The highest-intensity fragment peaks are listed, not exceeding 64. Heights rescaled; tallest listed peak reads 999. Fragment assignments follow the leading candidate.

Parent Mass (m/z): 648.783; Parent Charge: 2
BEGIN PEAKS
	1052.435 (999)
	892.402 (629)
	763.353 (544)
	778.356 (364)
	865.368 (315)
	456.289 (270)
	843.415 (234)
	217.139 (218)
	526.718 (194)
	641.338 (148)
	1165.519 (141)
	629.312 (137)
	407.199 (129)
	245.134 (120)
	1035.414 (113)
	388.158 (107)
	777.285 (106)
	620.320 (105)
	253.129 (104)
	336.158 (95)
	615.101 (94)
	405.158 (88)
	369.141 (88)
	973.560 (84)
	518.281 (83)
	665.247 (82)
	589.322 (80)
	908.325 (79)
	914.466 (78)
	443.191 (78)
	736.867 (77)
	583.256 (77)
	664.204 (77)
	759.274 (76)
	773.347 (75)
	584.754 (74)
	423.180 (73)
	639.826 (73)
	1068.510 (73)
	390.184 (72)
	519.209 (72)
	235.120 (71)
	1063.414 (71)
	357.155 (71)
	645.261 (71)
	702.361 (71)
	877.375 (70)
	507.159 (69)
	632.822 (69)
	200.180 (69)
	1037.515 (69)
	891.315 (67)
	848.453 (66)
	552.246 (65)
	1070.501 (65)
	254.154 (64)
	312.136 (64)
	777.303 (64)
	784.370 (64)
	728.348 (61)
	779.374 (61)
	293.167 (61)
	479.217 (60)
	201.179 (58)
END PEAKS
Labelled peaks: 1052.435 -> y8, 892.402 -> y7, 778.356 -> y6, 217.139 -> a2, 526.718 -> y8 2+, 1165.519 -> y9, 629.312 -> y5-H2O, 245.134 -> b2, 1035.414 -> y8-NH3, 405.158 -> b3, 518.281 -> y4, 908.325 -> b7, 583.256 -> y9 2+, 519.209 -> b4, 891.315 -> b7-NH3
Peptide call: MIC[Carbamidomethyl]NMEELEK
Confidence in the match: secure, 99%
Other candidates: none found
Modified residues: carbamidomethylation on C3; Molecular formula: C52H89N13O19S3; Backbone bonds with an ion: 6 of 9; Protein's organism: Homo sapiens; Residues the ladder does not order: M5-E6, L8-K10

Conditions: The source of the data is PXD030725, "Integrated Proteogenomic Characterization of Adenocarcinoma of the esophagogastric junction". Source species: Homo sapiens. Experimental condition: material: esophagogastric junction tissue. The proteins had been digested by trypsin. The experiment used autoflex as its mass spectrometer.